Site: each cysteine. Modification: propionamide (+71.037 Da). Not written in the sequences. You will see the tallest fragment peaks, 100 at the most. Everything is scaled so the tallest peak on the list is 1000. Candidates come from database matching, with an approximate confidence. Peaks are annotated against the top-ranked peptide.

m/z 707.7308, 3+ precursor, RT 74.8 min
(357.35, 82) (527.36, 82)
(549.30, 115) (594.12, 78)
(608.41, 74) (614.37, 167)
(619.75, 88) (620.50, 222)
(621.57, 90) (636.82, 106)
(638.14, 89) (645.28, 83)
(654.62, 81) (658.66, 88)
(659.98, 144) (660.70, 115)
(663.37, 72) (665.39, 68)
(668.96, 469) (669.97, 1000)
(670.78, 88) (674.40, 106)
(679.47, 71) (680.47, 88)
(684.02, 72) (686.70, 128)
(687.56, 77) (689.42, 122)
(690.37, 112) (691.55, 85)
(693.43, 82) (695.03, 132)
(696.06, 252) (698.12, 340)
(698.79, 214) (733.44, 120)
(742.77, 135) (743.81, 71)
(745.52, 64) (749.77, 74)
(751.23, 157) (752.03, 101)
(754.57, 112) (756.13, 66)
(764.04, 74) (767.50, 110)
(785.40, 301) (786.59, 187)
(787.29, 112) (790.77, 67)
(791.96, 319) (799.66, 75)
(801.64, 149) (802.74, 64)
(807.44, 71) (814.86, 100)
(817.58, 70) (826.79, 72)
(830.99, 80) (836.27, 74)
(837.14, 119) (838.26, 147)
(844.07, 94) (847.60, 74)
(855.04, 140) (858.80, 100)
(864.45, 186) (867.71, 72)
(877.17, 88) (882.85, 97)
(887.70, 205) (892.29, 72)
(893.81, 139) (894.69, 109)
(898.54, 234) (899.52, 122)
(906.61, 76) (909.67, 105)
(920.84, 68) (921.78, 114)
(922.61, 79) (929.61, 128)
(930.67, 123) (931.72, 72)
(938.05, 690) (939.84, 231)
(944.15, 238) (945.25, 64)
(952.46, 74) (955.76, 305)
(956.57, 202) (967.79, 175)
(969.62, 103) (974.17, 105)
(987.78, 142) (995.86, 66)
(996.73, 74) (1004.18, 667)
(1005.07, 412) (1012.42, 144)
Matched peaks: y5 527.36; y6 614.37; y9 898.54; y12++ 620.50; y13++ 668.96; y17++ 855.04; b8 785.40; b15++ 754.57; b9-H2O 864.45; y3 or y7++ 357.35; b8 M+1 786.59; y9 M+1 899.52
Top candidate: GIIEGDTVPLDLNAVSGILPK - 0.99
Chemical formula: C95H161N23O31 | Theoretical neutral mass: 2120.1729 Da | Share of listed intensity explained: 16% | Bonds covered: 6 of 20 | Observed mass: 2120.171 Da

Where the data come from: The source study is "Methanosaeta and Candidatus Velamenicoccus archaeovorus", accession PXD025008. The sample: run type: fraction series; organism: Methanosaeta and Candidatus Velamenicoccus archaeovorus (enrichment culture); material: cells; medium: methanogenic medium with limonene as carbon source; extract: 10 000 S pellet (10kS cells); fraction: gel slice 10. Digestion was done with trypsin. Data were collected with CID fragmentation on LTQ Orbitrap Velos. Fragment m/z values are accurate only to about 0.5.